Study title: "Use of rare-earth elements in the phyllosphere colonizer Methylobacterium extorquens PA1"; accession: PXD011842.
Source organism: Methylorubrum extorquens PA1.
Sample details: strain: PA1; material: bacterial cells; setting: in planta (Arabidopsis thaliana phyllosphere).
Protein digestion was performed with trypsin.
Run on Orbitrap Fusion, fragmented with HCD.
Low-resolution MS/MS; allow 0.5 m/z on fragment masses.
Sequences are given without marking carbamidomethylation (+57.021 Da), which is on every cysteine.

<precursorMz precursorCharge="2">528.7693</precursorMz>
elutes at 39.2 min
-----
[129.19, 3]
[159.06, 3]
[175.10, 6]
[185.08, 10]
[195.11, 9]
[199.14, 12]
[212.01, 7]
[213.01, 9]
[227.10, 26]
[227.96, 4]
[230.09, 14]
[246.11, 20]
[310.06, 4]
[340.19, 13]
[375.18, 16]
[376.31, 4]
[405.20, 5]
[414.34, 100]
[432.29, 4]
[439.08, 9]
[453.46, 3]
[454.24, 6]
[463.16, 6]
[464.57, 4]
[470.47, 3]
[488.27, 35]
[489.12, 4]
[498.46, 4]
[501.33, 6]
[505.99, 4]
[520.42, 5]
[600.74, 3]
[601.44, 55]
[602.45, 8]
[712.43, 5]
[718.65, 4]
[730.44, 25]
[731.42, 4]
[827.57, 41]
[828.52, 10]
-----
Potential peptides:
1. DNPELIEAR	0.99
Modified residues: none; Elemental formula: C44H73N13O17; Monoisotopic mass: 1055.5247 Da; Precursor error: -0.7 ppm; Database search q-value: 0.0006; Species: Methylorubrum extorquens; Stretches of unproven order: D1-N2
Assigned peaks: 175.10 [y1]; 246.11 [y2]; 375.18 [y3]; 488.27 [y4]; 601.44 [y5]; 730.44 [y6]; 827.57 [y7]; 414.34 [y7^2]; 230.09 [b2]; 712.43 [y6-H2O]; 212.01 [b2-H2O]; 213.01 [b2-NH3]; 310.06 [b3-NH3]; 439.08 [b4-NH3]; 376.31 [y3+i]; 489.12 [y4+i]; 602.45 [y5+i]; 731.42 [y6+i]; 828.52 [y7+i]